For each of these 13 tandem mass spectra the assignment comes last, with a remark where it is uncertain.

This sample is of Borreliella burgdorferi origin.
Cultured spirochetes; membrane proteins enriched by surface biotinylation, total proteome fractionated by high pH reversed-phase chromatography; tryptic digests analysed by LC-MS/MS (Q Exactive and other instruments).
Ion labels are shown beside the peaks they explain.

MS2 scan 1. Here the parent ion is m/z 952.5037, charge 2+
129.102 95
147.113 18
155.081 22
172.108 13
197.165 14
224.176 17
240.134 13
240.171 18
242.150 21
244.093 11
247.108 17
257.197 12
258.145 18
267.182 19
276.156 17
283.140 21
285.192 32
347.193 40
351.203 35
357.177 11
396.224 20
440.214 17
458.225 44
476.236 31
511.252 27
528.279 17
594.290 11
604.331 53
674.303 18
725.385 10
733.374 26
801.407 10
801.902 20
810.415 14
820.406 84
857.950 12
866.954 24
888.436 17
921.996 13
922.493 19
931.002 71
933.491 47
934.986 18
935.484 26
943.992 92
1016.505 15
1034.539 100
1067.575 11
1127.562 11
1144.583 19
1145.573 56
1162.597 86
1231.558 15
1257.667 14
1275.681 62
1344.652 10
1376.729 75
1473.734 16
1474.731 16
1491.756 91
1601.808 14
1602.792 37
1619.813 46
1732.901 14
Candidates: unidentified

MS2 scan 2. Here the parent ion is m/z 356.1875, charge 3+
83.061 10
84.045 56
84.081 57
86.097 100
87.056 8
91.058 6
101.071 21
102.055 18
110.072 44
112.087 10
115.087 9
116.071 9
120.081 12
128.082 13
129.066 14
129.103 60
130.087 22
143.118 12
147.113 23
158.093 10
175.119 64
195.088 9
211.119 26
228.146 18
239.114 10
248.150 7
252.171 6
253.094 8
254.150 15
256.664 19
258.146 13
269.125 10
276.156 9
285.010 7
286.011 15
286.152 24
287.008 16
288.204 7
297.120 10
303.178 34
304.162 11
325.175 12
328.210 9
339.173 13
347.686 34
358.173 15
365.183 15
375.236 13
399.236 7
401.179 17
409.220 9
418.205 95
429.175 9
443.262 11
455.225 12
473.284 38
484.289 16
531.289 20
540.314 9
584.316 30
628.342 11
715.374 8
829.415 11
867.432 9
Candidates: none found

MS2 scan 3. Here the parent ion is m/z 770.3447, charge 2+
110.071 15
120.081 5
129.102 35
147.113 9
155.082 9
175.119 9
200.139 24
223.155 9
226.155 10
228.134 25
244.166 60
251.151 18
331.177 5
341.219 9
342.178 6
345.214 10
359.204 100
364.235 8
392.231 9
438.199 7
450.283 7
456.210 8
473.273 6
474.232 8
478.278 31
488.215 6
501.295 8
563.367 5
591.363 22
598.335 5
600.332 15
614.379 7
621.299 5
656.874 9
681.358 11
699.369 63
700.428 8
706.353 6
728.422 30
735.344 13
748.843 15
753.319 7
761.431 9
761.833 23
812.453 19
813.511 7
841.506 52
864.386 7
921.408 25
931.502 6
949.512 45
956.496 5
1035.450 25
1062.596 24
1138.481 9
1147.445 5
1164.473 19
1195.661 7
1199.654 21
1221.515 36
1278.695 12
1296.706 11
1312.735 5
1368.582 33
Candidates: no peptide assigned

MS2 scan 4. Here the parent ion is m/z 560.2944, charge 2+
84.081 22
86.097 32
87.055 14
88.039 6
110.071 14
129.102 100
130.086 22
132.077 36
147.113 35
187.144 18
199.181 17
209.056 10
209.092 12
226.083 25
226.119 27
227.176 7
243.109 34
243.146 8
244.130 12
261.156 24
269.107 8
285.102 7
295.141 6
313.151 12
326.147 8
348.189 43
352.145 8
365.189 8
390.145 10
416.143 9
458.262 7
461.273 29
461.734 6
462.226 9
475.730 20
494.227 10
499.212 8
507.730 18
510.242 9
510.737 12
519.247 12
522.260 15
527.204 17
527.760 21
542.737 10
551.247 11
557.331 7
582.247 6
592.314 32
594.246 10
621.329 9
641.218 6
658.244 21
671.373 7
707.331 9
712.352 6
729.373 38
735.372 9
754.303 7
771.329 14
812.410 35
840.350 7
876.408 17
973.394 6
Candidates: no confident match

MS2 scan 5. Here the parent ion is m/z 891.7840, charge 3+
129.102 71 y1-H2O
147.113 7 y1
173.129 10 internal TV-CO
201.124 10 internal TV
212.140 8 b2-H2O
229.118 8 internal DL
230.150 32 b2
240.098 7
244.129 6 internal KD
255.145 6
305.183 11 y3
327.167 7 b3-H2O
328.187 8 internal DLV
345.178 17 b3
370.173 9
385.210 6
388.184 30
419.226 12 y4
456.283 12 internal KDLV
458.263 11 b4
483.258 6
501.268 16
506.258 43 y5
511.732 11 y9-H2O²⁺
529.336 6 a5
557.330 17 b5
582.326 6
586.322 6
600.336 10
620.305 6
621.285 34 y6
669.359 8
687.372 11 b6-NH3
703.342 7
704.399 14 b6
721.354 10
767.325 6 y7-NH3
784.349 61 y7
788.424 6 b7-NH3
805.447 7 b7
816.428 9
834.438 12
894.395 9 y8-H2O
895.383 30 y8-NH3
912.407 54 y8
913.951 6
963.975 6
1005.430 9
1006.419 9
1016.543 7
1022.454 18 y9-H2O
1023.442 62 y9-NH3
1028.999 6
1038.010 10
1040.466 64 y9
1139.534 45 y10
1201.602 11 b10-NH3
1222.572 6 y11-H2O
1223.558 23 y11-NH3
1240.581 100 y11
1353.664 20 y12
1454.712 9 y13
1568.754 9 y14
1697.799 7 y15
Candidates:
  TKDLVFTK[+42.0106]ENTITVQQYDSNGTK selected as M+1 (prob. 0.99)
PTMs: acetylation on K8 | Share of listed intensity explained: 82% | Bond coverage: 20 of 22

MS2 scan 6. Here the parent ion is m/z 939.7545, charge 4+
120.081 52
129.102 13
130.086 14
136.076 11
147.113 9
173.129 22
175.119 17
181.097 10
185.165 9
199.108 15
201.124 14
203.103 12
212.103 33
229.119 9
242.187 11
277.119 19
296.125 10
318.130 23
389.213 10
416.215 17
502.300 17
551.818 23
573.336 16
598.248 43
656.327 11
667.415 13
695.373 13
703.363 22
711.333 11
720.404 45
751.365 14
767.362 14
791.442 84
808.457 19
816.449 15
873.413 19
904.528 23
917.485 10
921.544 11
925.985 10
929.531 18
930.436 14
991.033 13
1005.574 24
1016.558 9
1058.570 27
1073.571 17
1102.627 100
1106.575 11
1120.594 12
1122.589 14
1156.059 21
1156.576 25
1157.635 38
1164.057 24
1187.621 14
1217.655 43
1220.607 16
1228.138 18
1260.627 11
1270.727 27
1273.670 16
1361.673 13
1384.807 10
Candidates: no reliable match

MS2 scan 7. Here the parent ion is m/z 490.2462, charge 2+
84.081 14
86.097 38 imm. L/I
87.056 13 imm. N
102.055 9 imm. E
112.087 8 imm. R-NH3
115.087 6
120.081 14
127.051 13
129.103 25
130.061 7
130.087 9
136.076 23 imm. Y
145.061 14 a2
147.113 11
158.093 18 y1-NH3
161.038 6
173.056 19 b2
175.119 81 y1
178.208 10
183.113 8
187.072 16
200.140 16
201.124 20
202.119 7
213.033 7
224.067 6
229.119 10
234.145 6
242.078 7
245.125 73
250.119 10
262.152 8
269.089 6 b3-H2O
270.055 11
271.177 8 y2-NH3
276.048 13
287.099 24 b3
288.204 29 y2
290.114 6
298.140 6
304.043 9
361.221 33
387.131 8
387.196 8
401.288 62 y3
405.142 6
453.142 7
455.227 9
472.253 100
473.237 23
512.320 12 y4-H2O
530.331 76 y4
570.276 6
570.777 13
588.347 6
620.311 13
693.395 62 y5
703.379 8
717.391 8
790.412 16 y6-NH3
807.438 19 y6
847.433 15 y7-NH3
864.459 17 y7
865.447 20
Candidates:
  N[+0.9840]GNYEIIR (prob. 0.99)
PTMs: deamidation on N1 | Error: +0.8 ppm | Share of listed intensity explained: 48% | Bond coverage: 7 of 7

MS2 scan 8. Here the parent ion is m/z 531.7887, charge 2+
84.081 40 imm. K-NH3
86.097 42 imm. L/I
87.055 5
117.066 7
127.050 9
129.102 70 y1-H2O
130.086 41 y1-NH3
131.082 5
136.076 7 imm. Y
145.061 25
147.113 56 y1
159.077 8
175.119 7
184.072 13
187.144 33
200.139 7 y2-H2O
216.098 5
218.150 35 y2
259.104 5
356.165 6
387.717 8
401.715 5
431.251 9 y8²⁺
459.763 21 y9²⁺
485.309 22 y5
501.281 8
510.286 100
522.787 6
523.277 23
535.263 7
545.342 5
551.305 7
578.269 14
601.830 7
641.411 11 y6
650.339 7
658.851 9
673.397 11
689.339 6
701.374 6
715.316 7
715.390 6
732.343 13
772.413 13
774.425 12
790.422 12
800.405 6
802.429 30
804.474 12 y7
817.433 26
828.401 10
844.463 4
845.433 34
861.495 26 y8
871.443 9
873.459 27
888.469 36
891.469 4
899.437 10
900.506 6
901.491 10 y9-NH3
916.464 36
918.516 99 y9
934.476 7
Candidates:
  [+42.0106]-TGGYRPGLAK selected as M+1 (prob. 0.90)
PTMs: acetylation on the N-terminus | Share of listed intensity explained: 43% | Bond coverage: 7 of 9

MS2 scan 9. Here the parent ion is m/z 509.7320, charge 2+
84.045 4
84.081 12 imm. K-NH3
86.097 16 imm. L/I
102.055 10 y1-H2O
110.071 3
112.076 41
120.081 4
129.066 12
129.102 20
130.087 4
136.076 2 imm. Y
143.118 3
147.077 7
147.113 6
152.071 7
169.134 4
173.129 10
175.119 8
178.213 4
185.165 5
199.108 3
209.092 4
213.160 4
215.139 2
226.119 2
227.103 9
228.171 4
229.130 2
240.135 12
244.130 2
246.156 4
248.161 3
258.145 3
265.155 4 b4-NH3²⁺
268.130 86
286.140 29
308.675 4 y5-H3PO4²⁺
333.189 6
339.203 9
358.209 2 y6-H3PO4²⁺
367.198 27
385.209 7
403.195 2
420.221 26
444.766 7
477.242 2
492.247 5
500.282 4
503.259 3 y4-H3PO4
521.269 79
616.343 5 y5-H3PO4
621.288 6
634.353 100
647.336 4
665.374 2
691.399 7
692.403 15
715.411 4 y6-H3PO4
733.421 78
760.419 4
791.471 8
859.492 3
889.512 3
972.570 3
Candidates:
  [+42.0106]-YVLKWS[+79.9663]T (prob. 0.50)
  [+42.0106]-YVLKWST[+79.9663] (prob. 0.30)
  [+42.0106]-Y[+79.9663]VLKWST (prob. 0.10)

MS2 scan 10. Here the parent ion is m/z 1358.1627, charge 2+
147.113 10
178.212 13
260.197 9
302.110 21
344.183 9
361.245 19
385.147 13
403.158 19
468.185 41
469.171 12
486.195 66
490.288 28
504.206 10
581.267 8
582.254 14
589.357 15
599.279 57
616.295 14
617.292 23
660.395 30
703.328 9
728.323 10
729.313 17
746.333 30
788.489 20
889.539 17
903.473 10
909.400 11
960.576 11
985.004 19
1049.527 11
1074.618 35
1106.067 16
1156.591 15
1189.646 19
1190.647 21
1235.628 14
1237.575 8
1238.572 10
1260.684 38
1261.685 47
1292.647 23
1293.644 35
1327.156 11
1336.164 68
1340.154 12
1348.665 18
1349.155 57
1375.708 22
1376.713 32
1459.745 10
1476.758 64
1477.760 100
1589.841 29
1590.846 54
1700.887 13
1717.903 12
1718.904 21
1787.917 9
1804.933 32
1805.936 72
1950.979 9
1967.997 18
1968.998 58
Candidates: none found

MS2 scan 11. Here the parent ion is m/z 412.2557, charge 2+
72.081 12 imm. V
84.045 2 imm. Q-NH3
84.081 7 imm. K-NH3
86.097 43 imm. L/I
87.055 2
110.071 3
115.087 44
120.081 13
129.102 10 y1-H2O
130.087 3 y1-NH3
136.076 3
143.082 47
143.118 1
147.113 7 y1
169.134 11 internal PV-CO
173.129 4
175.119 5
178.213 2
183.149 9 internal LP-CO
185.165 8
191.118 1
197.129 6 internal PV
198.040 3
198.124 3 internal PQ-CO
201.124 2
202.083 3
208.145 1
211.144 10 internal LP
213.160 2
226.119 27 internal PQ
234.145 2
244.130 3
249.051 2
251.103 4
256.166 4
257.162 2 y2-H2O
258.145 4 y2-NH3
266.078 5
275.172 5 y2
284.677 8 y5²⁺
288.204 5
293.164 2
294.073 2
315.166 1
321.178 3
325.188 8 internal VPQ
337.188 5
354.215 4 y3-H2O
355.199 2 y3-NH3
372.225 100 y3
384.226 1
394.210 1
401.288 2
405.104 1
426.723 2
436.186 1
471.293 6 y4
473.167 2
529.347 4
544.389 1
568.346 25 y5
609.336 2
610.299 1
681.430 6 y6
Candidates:
  [+42.0106]-VLPVPQK selected as M+1 (prob. 0.90)
PTMs: acetylation on the N-terminus | Share of listed intensity explained: 61% | Bond coverage: 6 of 6

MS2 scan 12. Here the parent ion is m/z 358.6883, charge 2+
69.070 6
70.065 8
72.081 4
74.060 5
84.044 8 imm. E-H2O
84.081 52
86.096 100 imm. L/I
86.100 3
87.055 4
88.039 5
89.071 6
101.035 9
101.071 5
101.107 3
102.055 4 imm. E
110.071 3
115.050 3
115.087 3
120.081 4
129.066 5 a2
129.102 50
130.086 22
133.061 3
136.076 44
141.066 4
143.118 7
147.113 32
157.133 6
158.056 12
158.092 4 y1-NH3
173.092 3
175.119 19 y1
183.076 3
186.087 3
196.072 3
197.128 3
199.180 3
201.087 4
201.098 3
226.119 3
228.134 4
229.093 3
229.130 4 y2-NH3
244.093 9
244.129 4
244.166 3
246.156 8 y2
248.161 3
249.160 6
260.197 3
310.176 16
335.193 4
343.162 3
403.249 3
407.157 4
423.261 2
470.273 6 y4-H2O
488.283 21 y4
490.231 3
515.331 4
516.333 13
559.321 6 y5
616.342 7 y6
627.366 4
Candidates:
  [+42.0106]-GGAEIAR selected as M+1 (prob. 0.90)
PTMs: acetylation on the N-terminus | Share of listed intensity explained: 31% | Bond coverage: 5 of 6

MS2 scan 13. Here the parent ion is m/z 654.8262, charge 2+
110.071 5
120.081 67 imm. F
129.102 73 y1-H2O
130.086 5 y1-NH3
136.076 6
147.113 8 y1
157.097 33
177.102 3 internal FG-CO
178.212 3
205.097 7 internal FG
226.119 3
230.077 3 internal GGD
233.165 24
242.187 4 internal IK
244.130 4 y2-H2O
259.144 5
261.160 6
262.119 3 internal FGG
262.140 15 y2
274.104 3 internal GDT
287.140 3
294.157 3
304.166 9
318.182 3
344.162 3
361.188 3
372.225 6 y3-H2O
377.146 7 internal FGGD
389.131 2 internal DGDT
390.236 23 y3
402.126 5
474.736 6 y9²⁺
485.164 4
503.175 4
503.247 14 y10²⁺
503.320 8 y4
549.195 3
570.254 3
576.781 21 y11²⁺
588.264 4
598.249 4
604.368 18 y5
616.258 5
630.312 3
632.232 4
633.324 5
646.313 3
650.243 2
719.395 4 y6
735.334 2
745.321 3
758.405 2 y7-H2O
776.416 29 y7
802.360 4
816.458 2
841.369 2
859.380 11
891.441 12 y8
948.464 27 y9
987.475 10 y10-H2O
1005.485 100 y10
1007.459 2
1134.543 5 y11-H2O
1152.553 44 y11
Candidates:
  [+42.0106]-LFGGDGDTIKDK selected as M+1 (prob. 0.99)
PTMs: acetylation on the N-terminus | Share of listed intensity explained: 74% | Bond coverage: 11 of 11